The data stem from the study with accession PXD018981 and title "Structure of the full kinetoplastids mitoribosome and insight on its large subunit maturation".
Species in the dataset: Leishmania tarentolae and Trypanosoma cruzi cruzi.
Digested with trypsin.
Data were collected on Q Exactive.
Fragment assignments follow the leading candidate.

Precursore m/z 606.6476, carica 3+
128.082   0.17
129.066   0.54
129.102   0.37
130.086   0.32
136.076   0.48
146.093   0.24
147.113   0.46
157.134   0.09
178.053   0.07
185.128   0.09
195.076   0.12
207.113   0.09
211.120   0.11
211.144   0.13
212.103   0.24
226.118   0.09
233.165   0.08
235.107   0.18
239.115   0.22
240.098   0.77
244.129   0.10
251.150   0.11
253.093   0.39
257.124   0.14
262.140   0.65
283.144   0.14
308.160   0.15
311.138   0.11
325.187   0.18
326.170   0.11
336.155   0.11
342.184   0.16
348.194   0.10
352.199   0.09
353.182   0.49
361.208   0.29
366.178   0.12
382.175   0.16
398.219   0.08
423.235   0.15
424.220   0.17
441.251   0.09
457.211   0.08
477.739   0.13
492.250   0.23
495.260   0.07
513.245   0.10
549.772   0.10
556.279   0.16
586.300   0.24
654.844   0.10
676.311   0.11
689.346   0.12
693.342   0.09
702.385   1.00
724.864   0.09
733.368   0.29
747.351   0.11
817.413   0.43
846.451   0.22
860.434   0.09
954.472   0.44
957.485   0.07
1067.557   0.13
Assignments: y_1-H2O 129.102 | y_1-NH3 130.086 | Imm-Y 136.076 | y_1 147.113 | LA-CO internal 157.134 | LA internal 185.128 | AY-CO internal 207.113 | PL internal 211.144 | AY internal 235.107 | b_2-H2O 239.115 | b_2-NH3 240.098 | y_2-H2O 244.129 | LH internal 251.150 | HD internal 253.093 | b_2 257.124 | y_2 262.140 | YF-CO internal 283.144 | YF internal 311.138 | DPL internal 326.170 | PLM internal 342.184 | LAY internal 348.194 | b_3-H2O 352.199 | b_3-NH3 353.182 | y_3 361.208 | LHD internal 366.178 | AYF internal 382.175 | FLH internal 398.219 | b_4-H2O 423.235 | b_4-NH3 424.220 | PLMV internal 441.251 | DPLM internal 457.211 | y_8++ 477.739 | y_4 492.250 | LAYF internal 495.260 | FLHD internal 513.245 | b_9-H2O++ 549.772 | PLMVD internal 556.279 | b_5-H2O 586.300 | b_11-H2O++ 654.844 | y_11++ 689.346 | y_6 702.385 | y_12++ 724.864 | b_6-H2O 733.368 | y_7 817.413 | b_7-H2O 846.451 | y_8 954.472 | y_9 1067.557
Peptide: QQLAYFLHDPLMVDK - 99%
Modifications: none | Formula: C84H128N20O23S | Monoisotopic mass: 1816.9182 Da | Precursor error: +1.5 ppm | Backbone bonds with an ion: 11 of 14 | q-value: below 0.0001 | Precursor neutral mass: 1816.921 Da | Residues the ladder does not order: Y5-F6, P10-L11